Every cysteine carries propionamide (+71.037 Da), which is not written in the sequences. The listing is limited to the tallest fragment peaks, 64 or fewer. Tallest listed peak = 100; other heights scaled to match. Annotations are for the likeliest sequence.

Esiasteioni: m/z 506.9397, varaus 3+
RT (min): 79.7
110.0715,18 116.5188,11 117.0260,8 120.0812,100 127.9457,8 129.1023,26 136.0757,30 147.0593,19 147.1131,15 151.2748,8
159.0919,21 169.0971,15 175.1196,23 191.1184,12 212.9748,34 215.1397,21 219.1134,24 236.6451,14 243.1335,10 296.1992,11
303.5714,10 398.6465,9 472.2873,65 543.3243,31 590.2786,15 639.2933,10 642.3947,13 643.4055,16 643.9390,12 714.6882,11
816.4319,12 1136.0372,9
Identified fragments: 175.1196 y1 +R, 472.2873 y4 +PSL, 236.6451 y4^2+, 543.3243 y5 +A, 642.3947 y6 +V, 816.4319 y7 +C, 219.1134 b2 +AF, 590.2786 b5 +LEE, 191.1184 a2, 169.0971 int. AP, 215.1397 int. LE-CO, 243.1335 int. LE, 120.0812 imm. F
Candidate: AFLEEICVAPSLR
How sure: 99%
Molecular formula: C68H111N17O20S; Theoretical neutral mass: 1517.7912 Da; Mass error: +4.0 ppm; Explained intensity: 55%; From protein: Indoleamine 2,3-dioxygenase 2 (IDO2, E1BPE1); Location: 306-318; Residues whose order the peaks leave open: A1-F2, L3-E5, P10-L12

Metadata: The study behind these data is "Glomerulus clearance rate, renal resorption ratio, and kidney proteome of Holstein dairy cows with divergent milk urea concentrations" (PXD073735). The sample is from Bos taurus. Sample conditions: strain: German Holstein; material: kidney cortex and medulla; medium: total mixed ration, 15% crude protein. The protein sample was treated with trypsin for digestion. Run on Q Exactive HF.